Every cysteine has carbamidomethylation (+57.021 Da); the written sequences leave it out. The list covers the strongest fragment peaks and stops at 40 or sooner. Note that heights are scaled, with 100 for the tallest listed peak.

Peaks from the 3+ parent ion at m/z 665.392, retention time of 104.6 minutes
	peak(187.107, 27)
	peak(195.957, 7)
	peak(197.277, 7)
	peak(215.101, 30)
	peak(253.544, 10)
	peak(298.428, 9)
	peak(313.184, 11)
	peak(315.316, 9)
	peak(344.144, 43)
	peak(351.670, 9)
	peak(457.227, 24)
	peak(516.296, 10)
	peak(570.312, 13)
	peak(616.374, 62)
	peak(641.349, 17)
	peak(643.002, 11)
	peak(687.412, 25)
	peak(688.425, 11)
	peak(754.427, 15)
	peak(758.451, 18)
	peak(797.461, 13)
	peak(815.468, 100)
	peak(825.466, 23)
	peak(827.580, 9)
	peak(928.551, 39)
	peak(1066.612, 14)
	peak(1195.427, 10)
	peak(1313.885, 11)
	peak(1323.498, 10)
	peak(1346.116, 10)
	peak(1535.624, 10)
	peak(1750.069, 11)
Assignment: DVELLALAQLIGAAGTLVAR
Probability correct: 99%
Alternatives: -
Modifications: none
Monoisotopic mass: 1993.1572 Da
Explained intensity: 75%
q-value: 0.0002
Species: Mycolicibacterium smegmatis
Order taken from the database: D1-V2, Q9-L10, G15-R20
Identified fragments: 187.107 a(2), 215.101 b(2), 313.184 internal LAQ, 344.144 b(3), 457.227 b(4), 570.312 b(5), 616.374 y(6), 641.349 b(6), 687.412 y(7), 754.427 b(7), 758.451 y(8), 797.461 y(9)-18, 815.468 y(9), 825.466 b(8), 928.551 y(10), 1066.612 b(10)

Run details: The biological source of the sample is Mycolicibacterium smegmatis. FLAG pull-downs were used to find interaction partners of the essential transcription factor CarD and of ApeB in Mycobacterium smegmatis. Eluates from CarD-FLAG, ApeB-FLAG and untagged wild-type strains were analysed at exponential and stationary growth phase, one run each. Sample details: material: cells; genotype: CarD-FLAG; treatment: anhydrotetracycline induction; dose: 1 ng/mL anhydrotetracycline; time: exponential phase (6 h); medium: Middlebrook 7H9 with 0.2% glycerol and 0.05% Tween 80; extract: anti-FLAG immunoprecipitation eluate. The protein sample was treated with trypsin for digestion. The peptide ions were fragmented by HCD; the mass spectrometer was Orbitrap Fusion Lumos.